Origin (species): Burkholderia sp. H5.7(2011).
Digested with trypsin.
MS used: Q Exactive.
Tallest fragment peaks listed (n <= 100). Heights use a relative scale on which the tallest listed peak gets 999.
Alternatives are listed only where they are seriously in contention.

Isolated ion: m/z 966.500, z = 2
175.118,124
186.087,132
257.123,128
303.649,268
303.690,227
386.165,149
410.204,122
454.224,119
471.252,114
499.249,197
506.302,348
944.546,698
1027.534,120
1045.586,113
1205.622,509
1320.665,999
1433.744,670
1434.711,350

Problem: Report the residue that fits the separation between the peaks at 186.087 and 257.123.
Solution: Observed difference: 71.036. Matching residue: alanine (A). Residue mass: 71.037.

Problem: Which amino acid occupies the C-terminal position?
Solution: R (arginine).

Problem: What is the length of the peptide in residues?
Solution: 18 residues in total.

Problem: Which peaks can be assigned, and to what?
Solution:
| m/z | ion |
|---|---|
| 175.118 | y1 |
| 186.087 | b3 |
| 257.123 | b4 |
| 386.165 | b5 |
| 471.252 | a6 |
| 499.249 | b6 |
| 506.302 | y4 |
| 944.546 | y8 |
| 1045.586 | y9 |
| 1205.622 | y10 |
| 1320.665 | y11 |
| 1433.744 | y12 |

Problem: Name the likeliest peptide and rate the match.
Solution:
* AGGAELLDC[Carbamidomethyl]TPLLDAFLR [99%]

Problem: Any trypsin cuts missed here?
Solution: No, none.

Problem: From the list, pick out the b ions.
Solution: b3, b4, b5 and b6.